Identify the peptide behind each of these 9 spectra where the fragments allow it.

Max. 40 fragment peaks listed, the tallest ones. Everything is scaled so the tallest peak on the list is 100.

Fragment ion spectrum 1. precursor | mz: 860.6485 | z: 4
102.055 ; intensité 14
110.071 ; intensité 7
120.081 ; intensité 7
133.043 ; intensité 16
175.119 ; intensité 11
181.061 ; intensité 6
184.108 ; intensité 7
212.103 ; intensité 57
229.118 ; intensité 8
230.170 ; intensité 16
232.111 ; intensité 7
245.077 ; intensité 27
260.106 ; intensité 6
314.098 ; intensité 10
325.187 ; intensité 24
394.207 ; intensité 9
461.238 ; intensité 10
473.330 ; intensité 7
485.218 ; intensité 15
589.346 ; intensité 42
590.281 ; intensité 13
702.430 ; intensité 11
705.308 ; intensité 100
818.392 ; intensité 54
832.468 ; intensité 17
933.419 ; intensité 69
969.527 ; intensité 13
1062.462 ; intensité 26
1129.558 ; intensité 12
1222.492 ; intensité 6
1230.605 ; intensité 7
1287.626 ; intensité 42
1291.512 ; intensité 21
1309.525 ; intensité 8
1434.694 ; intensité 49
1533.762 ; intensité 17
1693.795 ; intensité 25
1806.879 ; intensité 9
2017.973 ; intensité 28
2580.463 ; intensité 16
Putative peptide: (+229.16)-AC(+57.02)EDIDEC(+57.02)SLPNIC(+57.02)VFGTC(+57.02)H(+15.99)NLPGLFR 30% or (+229.16)-AC(+57.02)EDIDEC(+57.02)SLPNIC(+57.02)VFGTC(+57.02)HNLP(+15.99)GLFR 10%
Localization is not certain.
Peak identities (top candidate): y1 = 175.119; y5 = 589.346; y6 = 702.430; y8 = 969.527; y9 = 1129.558; y10 = 1230.605; y11 = 1287.626; y12 = 1434.694; y13 = 1533.762; y14 = 1693.795; y15 = 1806.879; y17 = 2017.973; b2 = 461.238; b3 = 590.281; b4 = 705.308; b5 = 818.392; b6 = 933.419; b7 = 1062.462; b8 = 1222.492; b9 = 1309.525; b9-H2O = 1291.512; internal-PN-CO = 184.108; internal-PN = 212.103; internal-DI = 229.118; internal-C(+57.02)V-CO = 232.111; internal-ED = 245.077; internal-C(+57.02)V = 260.106; internal-LPN = 325.187; internal-PNIC(+57.02) = 485.218; imm E = 102.055; imm H = 110.071; imm F = 120.081; imm C(cam) = 133.043; intact tag = 230.170

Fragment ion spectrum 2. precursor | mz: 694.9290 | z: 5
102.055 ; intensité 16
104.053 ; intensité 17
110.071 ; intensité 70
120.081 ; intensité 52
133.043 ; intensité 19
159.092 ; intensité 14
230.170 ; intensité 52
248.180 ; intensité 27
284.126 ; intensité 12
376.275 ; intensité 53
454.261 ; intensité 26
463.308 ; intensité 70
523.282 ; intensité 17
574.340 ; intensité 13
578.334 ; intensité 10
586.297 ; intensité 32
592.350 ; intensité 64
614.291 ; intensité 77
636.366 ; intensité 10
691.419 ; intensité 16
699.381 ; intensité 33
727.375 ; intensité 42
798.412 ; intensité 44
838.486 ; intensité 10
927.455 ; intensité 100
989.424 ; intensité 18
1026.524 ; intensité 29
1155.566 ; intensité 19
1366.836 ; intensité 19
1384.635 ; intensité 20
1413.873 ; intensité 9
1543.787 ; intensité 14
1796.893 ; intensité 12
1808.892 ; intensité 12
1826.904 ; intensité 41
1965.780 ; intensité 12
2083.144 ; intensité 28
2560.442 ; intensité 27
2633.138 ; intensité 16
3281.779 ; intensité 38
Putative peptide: (+229.16)-SHC(+57.02)IAEVENDEMPADLPSLAADFVESK(+229.16) with a calcium ion in place of two protons (+37.947 Da) (unlocalised) 90%
Peak identities: y1 = 376.275; y2 = 463.308; y3 = 592.350; y4 = 691.419; y5 = 838.486; y15 = 1826.904; b2 = 454.261; b3 = 614.291; b4 = 727.375; b5 = 798.412; b6 = 927.455; b7 = 1026.524; b8 = 1155.566; b10 = 1384.635; b15 = 1965.780; b22 = 2633.138; y3-H2O = 574.340; y15-H2O = 1808.892; a3 = 586.297; a4 = 699.381; imm E = 102.055; imm M = 104.053; imm H = 110.071; imm F = 120.081; imm C(cam) = 133.043; intact tag = 230.170

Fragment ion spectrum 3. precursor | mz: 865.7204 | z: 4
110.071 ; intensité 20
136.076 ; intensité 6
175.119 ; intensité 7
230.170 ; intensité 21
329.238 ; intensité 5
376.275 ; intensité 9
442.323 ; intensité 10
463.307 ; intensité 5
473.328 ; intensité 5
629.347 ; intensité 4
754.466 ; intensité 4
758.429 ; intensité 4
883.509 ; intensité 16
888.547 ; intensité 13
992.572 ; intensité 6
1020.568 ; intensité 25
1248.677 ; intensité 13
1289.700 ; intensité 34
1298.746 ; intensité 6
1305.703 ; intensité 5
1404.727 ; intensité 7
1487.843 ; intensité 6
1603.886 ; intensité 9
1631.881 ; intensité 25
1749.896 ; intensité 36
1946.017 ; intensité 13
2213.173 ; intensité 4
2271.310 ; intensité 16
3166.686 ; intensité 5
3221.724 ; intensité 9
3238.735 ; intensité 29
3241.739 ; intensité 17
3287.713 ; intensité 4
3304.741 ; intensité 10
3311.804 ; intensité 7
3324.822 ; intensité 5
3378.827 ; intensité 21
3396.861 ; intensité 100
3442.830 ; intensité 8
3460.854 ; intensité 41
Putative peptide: (+229.16)-VIPSQEHLNGPLPVPFTN(+0.98)GEIQK(+229.16)ENSR 90%
Peak identities: y1 = 175.119; y9 = 1289.700; y10 = 1404.727; y13 = 1749.896; y15 = 1946.017; y18 = 2213.173; b1 = 329.238; b2 = 442.323; b5 = 754.466; b6 = 883.509; b7 = 1020.568; a7 = 992.572; imm H = 110.071; intact tag = 230.170

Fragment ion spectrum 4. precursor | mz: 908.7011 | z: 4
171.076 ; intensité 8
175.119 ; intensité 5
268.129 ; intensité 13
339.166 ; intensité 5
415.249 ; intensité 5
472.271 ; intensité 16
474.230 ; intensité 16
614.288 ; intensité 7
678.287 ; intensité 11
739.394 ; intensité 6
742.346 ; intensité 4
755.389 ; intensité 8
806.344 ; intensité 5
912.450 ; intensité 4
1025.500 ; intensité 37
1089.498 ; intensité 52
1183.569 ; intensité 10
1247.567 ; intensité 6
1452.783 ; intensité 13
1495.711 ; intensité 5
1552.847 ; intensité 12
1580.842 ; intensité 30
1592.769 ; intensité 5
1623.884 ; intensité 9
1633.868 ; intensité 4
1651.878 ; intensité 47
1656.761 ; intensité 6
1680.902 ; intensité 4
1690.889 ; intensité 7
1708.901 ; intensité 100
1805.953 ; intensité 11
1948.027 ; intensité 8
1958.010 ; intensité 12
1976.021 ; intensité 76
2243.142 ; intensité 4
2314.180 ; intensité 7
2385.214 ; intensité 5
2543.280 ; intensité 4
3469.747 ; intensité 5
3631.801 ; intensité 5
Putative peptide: (+229.16)-GGAGPP(+15.99)GP(+15.99)EGGK(+229.16)GAAGPP(+15.99)GPP(+15.99)GAAGTP(+15.99)GLQGM(+15.99)P(+15.99)GER 15% or (+229.16)-GGAGP(+15.99)P(+15.99)GPEGGK(+229.16)GAAGPP(+15.99)GPP(+15.99)GAAGTP(+15.99)GLQGM(+15.99)P(+15.99)GER 15%
Localization is not certain.
Peak identities (top candidate): y1 = 175.119; y4 = 474.230; y6 = 678.287; y7 = 806.344; y10 = 1089.498; y12 = 1247.567; y17 = 1656.761; b3 = 415.249; b4 = 472.271; b7 = 739.394; b12 = 1452.783; b14 = 1580.842; b15 = 1651.878; b16 = 1708.901; b17 = 1805.953; b19 = 1976.021; b22 = 2243.142; b23 = 2314.180; b24 = 2385.214; b26 = 2543.280; y6-CH4SO = 614.288; y7-CH4SO = 742.346; y9-CH4SO = 912.450; y10-CH4SO = 1025.500; y12-CH4SO = 1183.569; y16-CH4SO = 1495.711; y17-CH4SO = 1592.769; b15-H2O = 1633.868; b16-H2O = 1690.889; b19-H2O = 1958.010; a14 = 1552.847; a15 = 1623.884; a16 = 1680.902; a19 = 1948.027; internal-P(+15.99)G = 171.076; internal-GPP(+15.99) = 268.129; internal-AGPP(+15.99) = 339.166

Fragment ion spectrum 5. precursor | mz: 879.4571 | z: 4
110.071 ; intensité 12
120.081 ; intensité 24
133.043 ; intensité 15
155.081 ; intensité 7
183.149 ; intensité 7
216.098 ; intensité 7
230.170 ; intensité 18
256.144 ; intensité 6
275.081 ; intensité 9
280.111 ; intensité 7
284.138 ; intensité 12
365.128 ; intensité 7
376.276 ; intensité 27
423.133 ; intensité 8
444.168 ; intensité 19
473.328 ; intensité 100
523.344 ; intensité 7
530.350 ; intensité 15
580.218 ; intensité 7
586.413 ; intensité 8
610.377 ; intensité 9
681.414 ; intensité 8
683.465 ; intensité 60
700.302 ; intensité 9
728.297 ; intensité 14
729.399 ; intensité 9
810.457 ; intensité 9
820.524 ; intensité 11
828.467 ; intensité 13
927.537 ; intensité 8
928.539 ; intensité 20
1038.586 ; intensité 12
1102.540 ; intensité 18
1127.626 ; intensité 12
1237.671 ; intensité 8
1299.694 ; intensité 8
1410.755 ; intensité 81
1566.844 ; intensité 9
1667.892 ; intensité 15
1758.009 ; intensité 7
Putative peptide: (+229.16)-ELEQVC(+57.02)NPIISGLYQGAGGPGPGGFGAQ(+0.98)GPK(+229.16) 40% or (+229.16)-ELEQVC(+57.02)NPIISGLYQ(+0.98)GAGGPGPGGFGAQGPK(+229.16) 5%
Localization is not certain.
Peak identities (top candidate): y1 = 376.276; y2 = 473.328; y3 = 530.350; y12 = 1299.694; b4 = 729.399; b5 = 828.467; b7 = 1102.540; b5-H2O = 810.457; imm F = 120.081; imm C(cam) = 133.043; intact tag = 230.170

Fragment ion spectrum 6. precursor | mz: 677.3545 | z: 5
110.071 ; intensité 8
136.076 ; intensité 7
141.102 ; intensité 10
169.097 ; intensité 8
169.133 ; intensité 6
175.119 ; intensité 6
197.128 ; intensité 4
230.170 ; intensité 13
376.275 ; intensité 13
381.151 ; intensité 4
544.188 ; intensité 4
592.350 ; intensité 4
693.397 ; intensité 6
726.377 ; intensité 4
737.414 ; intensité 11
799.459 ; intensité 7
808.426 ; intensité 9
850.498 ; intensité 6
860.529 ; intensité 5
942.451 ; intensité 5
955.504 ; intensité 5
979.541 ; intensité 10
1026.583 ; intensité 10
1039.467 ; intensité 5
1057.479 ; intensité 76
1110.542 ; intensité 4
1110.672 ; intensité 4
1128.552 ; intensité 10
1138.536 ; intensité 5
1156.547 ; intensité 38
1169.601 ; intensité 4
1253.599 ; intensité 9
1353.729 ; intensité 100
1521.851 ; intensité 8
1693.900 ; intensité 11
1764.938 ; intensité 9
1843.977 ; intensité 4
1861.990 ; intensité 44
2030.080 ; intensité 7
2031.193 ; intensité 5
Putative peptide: (+229.16)-FHPDTDDVPVPAPAGDQK(+229.16)EVDTSEK(+229.16) with an M+1 precursor 99%
Peak identities: y1 = 376.275; y3 = 592.350; y4 = 693.397; y5 = 808.426; y9 = 1521.851; y11 = 1693.900; y12 = 1764.938; y13 = 1861.990; y15 = 2030.080; b4 = 726.377; b6 = 942.451; b7 = 1057.479; b8 = 1156.547; b9 = 1253.599; y13-H2O = 1843.977; b7-H2O = 1039.467; b8-H2O = 1138.536; a8 = 1128.552; internal-PA-CO = 141.102; internal-PA = 169.097; internal-VP-CO = 169.133; internal-VP = 197.128; internal-PDTDD = 544.188; imm H = 110.071; intact tag = 230.170

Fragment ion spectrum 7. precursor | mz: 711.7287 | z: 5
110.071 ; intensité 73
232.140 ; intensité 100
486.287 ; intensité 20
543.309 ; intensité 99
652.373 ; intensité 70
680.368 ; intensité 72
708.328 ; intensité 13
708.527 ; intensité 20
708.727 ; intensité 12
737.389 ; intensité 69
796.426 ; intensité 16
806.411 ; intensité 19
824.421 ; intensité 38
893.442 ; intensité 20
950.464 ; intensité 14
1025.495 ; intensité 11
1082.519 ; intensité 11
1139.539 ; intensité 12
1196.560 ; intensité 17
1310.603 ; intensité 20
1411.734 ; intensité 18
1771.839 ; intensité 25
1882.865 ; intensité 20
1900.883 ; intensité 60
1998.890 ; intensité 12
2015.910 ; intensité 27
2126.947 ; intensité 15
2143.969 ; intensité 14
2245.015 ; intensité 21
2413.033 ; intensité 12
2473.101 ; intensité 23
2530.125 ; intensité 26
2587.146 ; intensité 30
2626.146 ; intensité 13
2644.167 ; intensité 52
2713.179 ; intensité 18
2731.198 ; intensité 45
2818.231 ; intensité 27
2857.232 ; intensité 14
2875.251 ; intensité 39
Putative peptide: (+229.16)-NAAGHGSSGGGGGNTQDEC(+57.02)AEYREQMK(+229.16)N(+0.98)GR 95%
Peak identities: y2 = 232.140; y9 = 1411.734; y11++ = 806.411; y12 = 1771.839; y13 = 1900.883; y14 = 2015.910; y15 = 2143.969; y16 = 2245.015; y19 = 2473.101; y20 = 2530.125; y21 = 2587.146; y22 = 2644.167; y23 = 2731.198; y24 = 2818.231; y25 = 2875.251; b3 = 486.287; b4 = 543.309; b5 = 680.368; b6 = 737.389; b7 = 824.421; b10 = 1025.495; b11 = 1082.519; b12 = 1139.539; b13 = 1196.560; b14 = 1310.603; y13-H2O = 1882.865; y14-NH3 = 1998.890; y15-NH3 = 2126.947; y22-H2O = 2626.146; y23-H2O = 2713.179; y25-H2O = 2857.232; b8-H2O = 893.442; b9-H2O = 950.464; a5 = 652.373; a7 = 796.426; p-NH3^5 = 708.328; imm H = 110.071; p-NH3^5 iso1 = 708.527; p-NH3^5 iso2 = 708.727

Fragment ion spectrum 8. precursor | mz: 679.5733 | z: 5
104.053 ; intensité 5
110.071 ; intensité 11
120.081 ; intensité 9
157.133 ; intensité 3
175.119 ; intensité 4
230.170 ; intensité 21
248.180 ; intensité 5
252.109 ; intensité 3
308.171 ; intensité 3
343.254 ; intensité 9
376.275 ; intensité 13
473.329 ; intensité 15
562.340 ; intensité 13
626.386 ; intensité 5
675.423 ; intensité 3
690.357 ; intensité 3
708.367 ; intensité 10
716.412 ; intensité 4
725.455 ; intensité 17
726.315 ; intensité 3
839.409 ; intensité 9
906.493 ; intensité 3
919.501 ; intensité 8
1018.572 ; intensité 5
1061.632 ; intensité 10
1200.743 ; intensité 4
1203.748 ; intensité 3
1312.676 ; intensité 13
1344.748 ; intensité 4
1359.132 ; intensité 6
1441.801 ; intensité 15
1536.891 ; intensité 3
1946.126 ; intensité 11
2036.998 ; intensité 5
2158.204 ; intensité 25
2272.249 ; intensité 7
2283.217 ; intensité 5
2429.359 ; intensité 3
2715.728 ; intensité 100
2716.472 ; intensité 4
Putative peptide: HNLITEMVALNPDFK(+229.16)PPADYK(+229.16)PPATR 90%
Peak identities: y1 = 175.119; y7 = 1061.632; y10 = 1344.748; y11 = 1441.801; y13 = 1946.126; y15 = 2158.204; y16 = 2272.249; b2 = 252.109; b6 = 708.367; b7 = 839.409; b6-H2O = 690.357; imm M = 104.053; imm H = 110.071; imm F = 120.081; intact tag = 230.170

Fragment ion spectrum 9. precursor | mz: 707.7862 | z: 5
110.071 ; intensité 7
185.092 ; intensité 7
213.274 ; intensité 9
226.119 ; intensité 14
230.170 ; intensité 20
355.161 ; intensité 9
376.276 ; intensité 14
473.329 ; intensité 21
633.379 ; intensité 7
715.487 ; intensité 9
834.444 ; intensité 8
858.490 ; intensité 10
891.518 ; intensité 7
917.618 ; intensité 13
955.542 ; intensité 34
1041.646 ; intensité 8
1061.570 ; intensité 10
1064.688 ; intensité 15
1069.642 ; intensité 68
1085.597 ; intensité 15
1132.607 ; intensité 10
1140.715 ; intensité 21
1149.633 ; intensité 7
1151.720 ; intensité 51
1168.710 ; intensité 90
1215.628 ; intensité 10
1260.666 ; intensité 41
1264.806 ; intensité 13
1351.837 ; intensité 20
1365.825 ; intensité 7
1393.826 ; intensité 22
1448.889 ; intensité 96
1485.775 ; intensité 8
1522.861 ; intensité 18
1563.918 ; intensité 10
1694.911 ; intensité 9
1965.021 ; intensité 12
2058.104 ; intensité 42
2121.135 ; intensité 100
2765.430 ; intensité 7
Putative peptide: (+229.16)-QK(+229.16)PQEVPQEN(+0.98)GM(+15.99)EDPSISFSK(+229.16)PK(+229.16) with an M+1 precursor 90%
Peak identities: y1 = 376.276; y2 = 473.329; y4 = 917.618; y5 = 1064.688; y6 = 1151.720; y7 = 1264.806; y8 = 1351.837; y9 = 1448.889; y10 = 1563.918; b2 = 715.487; b5 = 1069.642; b6 = 1168.710; b7++ = 633.379; b8 = 1393.826; b9 = 1522.861; b11 = 1694.911; a5 = 1041.646; a6 = 1140.715; a8 = 1365.825; internal-PS = 185.092; internal-PQ = 226.119; internal-PQE = 355.161; intact tag = 230.170

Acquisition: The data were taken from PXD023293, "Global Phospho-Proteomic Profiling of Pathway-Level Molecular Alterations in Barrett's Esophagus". Sample source (organism): Homo sapiens. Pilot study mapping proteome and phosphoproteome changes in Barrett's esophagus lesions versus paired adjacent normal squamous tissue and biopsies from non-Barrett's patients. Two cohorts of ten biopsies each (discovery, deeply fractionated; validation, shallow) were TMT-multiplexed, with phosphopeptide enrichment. The digesting enzyme was trypsin. Analysis was carried out on Q Exactive HF-X. Fragment peaks have been charge-reduced to 1+ wherever their charge could be determined.